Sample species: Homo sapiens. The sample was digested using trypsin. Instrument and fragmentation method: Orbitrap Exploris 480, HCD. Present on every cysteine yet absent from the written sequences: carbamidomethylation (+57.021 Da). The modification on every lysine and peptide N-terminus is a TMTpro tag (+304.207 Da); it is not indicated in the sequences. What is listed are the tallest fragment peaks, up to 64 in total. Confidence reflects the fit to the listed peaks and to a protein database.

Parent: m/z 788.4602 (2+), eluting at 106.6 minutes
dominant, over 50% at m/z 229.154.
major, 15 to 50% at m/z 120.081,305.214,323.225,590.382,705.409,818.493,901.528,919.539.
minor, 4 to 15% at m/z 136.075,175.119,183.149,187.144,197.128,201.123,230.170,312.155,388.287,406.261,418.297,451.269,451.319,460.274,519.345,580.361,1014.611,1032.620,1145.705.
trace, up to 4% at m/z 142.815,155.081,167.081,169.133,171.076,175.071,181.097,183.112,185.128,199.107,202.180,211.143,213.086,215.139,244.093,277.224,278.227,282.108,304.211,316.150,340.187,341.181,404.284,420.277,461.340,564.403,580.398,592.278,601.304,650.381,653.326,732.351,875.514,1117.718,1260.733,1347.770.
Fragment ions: {"int(LA)": 185.128, "int(LT-28)": 187.144, "int(LT-18)": 197.128, "y(2)-18": 211.143, "int(LT)": 215.139, "y(2)": 229.154, "intact tag": 305.214, "int(LDS)": 316.150, "b(1)": 406.261, "b(2)": 519.345, "b(3)": 590.382, "b(4)": 705.409, "b(5)": 818.493, "b(6)-18": 901.528, "b(6)": 919.539, "b(7)-18": 1014.611, "b(7)": 1032.620, "a(8)": 1117.718, "b(8)": 1145.705, "b(9)": 1260.733, "b(10)": 1347.770}
Matches:
* TLADLTLLDSPI, 99%
Mods: only the fixed ones | Chemical formula: C65[13C]7H123N13[15N]2O23 | Calculated mass: 1574.9092 Da | Intensity explained: 59% | Bonds covered: 10 of 11 | Species: Homo sapiens | Neutral mass: 1574.906 Da | Termini: one end was not made by the enzyme | Order taken from the database: P11-I12